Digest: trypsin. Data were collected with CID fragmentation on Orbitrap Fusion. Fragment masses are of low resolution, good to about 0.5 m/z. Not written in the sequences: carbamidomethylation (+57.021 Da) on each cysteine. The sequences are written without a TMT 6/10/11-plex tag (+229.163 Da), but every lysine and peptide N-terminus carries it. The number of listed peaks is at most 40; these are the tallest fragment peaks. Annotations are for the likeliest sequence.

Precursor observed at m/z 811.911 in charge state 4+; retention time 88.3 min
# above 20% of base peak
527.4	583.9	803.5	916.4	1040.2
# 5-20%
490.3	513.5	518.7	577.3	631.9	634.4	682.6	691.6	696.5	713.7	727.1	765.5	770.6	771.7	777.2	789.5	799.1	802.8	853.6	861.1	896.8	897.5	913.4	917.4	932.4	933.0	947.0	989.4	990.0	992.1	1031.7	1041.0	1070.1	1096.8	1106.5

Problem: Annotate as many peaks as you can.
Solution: 490.3 (y3+), 577.3 (y4+), 1106.5 (y10+), 631.9 (y11++), 696.5 (y12++), 789.5 (y13++), 853.6 (y14++), 896.8 (y15++), 989.4 (y17++), 1040.2 (y18++), 1096.8 (y19++), 777.2 (y20+++), 916.4 (b5+), 527.4 (b6++), 583.9 (b7++), 634.4 (b8++), 691.6 (b9++), 727.1 (b10++), 770.6 (b11++), 992.1 (b14++), 1070.1 (b15++), 917.4 (b5+ iso1)

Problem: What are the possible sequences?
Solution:
1. VYYFNHITNASQWERPSGNSSSGGK | very high, 99%

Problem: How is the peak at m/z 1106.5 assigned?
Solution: Ion y10+ is the peak at m/z 1106.5: the last 10 residues (PSGNSSSGGK), charge 1+.

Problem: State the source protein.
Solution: Peptidyl-prolyl cis-trans isomerase NIMA-interacting 1 (PIN1, Q13526), residues 22 to 46.